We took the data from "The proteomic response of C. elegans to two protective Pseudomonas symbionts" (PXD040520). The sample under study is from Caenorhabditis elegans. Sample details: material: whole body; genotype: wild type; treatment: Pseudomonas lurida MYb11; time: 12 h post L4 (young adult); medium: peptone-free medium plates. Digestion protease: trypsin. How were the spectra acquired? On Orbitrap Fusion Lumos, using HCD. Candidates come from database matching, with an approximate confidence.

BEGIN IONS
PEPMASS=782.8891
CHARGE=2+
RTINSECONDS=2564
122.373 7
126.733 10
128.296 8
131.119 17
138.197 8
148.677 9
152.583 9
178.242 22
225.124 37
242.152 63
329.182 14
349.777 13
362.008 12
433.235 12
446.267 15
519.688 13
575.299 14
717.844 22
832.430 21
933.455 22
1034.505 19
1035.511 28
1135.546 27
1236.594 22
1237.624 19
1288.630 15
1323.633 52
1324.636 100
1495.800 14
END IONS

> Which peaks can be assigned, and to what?
- b2-NH3, 225.124
- b2, 242.152
- b3, 329.182
- y4, 446.267
- y5, 575.299
- y13-NH3++, 717.844
- y8, 933.455
- y9, 1034.505
- y10, 1135.546
- y11, 1236.594
- y12, 1323.633

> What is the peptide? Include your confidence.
{"IQSTTTTQEEVAEK": "near certain, 99%"}